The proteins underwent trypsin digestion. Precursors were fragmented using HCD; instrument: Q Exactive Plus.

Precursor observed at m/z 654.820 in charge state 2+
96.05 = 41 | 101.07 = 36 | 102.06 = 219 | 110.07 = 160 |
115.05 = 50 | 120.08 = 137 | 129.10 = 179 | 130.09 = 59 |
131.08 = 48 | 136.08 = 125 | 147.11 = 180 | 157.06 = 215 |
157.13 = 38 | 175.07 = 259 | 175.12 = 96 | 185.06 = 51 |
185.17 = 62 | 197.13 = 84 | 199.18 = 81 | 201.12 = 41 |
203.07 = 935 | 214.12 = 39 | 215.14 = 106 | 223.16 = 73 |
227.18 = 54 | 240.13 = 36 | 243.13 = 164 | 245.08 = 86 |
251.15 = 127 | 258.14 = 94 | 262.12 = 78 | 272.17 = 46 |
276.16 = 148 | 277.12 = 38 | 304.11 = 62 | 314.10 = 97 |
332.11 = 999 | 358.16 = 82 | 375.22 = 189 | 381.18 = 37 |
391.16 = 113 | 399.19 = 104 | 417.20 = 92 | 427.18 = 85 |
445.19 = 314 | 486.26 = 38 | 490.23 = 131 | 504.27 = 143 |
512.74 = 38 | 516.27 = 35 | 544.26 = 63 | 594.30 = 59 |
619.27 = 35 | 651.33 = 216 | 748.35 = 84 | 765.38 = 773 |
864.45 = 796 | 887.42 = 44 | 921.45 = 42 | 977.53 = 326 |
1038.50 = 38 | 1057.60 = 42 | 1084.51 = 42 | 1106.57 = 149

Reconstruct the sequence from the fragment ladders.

Given a precursor m/z of 654.820 and a charge of 2+, the neutral mass equals 1307.625 Da.

y series read C-terminus first; origin at water plus a proton (19.018):
y1 147.11: +128.09 = K
y2 276.16: +129.05 = E
y3 375.22: +99.06 = V
y4 504.27: +129.05 = E
y5 651.33: +147.06 = F
y6 765.38: +114.05 = N
y7 864.45: +99.07 = V
y8 977.53: +113.08 = L/I
y9 1106.57: +129.04 = E
Last y -> MH+ (whole peptide): 202.06 = possibly A + M, or D + S

Reading the b ions from the N-terminus, with a proton (1.007) as the start:
b2 203.07: +202.06 = possibly A + M, or D + S
b3 332.11: +129.04 = E
b4 445.19: +113.08 = L/I
b5 544.26: +99.07 = V

Result: [gap 202.06]ELVNFEVEK, incomplete where a mass is shown. I and L are not distinguished.

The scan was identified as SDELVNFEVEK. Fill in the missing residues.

SD weighs 202.059, for the gap of 202.06.
Its calculated mass is 1307.625 Da, and the precursor gives 1307.625.

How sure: 99%
Peak identities: immonium E 102.06, immonium F 120.08, y1-H2O+ 129.10, y1-NH3+ 130.09, y1+ 147.11, a2+ 175.07, b2-H2O+ 185.06, b2+ 203.07, internal-VN 214.12, internal-EL-CO 215.14, internal-EL 243.13, internal-DE 245.08, y2-H2O+ 258.14, internal-NF 262.12, y2+ 276.16, internal-FE 277.12, a3+ 304.11, b3-H2O+ 314.10, b3+ 332.11, internal-DEL 358.16, y3+ 375.22, internal-NFE 391.16, a4+ 417.20, b4-H2O+ 427.18, b4+ 445.19, y4-H2O+ 486.26, internal-VNFE 490.23, y4+ 504.27, a5+ 516.27, b5+ 544.26, y5+ 651.33, y6-NH3+ 748.35, y6+ 765.38, y7+ 864.45, y8+ 977.53, y9+ 1106.57